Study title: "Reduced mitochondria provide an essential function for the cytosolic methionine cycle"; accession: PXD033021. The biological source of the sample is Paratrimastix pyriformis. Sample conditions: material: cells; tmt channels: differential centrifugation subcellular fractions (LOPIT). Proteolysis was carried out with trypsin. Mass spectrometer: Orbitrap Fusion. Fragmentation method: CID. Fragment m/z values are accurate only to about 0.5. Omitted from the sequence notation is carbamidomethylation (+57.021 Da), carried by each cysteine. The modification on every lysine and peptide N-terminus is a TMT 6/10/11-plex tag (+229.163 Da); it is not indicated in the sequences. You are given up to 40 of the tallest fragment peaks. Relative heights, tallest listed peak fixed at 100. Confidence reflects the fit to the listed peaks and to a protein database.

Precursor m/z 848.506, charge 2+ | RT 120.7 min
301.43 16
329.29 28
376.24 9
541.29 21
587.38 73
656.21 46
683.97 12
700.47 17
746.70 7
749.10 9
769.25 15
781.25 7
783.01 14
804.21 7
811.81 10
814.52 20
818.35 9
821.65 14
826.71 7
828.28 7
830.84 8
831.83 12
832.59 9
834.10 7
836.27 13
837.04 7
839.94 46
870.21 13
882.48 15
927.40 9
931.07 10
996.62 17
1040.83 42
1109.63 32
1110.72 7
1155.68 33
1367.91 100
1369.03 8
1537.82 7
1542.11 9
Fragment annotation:
376.24  y1
587.38  y3
700.47  y4
814.52  y5
1040.83  y7
1155.68  y8
1367.91  y10
329.29  b1
541.29  b3
656.21  b4
882.48  b6
996.62  b7
1109.63  b8
1110.72  b8 isotope
1369.03  y10 isotope
Best hit: VPDDLINLPNK (prob. 99%)
Mods: only the fixed ones
Elemental formula: C71[13C]8H132N16[15N]2O22
Explained intensity: 62%
Species: Paratrimastix pyriformis
Precursor neutral mass: 1694.997 Da
Order not shown by the fragments: P2-D3, P9-N10